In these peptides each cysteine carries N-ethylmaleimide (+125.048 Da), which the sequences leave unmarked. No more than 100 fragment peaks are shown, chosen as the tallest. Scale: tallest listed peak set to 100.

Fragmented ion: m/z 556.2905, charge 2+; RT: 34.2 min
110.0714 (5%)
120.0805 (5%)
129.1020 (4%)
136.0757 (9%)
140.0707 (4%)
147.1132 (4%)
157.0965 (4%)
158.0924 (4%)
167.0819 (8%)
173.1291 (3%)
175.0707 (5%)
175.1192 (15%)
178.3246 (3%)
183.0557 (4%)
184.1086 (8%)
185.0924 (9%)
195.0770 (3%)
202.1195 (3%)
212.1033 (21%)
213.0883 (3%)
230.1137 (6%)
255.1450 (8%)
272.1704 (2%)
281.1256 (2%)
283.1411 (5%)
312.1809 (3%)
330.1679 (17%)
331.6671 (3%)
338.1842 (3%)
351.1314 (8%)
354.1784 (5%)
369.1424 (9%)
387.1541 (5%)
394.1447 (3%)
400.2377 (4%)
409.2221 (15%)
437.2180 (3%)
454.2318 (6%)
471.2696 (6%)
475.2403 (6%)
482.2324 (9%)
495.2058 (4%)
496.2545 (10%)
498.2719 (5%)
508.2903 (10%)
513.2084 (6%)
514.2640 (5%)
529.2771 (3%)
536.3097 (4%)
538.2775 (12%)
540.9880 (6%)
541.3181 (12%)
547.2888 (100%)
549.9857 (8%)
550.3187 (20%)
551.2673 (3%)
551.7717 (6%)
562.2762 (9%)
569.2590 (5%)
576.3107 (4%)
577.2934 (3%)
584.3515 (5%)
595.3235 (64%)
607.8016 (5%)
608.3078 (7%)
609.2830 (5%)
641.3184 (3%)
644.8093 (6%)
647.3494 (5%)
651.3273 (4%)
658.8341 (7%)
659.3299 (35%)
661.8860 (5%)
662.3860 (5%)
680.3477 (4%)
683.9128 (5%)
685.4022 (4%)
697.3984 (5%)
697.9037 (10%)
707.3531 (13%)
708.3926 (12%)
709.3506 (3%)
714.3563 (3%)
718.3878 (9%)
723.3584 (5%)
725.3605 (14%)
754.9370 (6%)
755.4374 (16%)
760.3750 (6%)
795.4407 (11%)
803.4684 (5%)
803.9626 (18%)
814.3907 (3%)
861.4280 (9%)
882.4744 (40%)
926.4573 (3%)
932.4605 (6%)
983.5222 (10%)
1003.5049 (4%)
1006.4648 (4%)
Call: QTSSISVAYR, probability 0.99
Modified residues: none; Molecular formula: C47H78N14O17; Monoisotopic mass: 1110.5669 Da; Precursor mass error: -0.4 ppm; Share of listed intensity explained: 37%; Backbone bonds with an ion: 8 of 9; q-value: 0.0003; Neutral mass: 1110.566 Da; Residues whose order the peaks leave open: S4-I5
Annotated peaks: y1 = 175.1192; y2 = 338.1842; y3 = 409.2221; y4 = 508.2903; y5 = 595.3235; y7 = 795.4407; y8 = 882.4744; y9 = 983.5222; b2 = 230.1137; y1-NH3 = 158.0924; b2-H2O = 212.1033; b2-NH3 = 213.0883; b4-NH3 = 387.1541; a2 = 202.1195; parent-H2O^2+ = 547.2888; imm. Y = 136.0757

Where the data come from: The study's record names Yarrowia lipolytica and Rhodotorula toruloides. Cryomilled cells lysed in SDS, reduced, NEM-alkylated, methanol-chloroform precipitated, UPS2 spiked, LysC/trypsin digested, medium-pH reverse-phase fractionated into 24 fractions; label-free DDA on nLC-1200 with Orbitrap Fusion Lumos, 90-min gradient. Conditions of this sample: strain: IFO0880; material: cells; method: label-free data-dependent acquisition, Orbitrap Fusion Lumos. Digestion: trypsin. Fragmentation was carried out by HCD.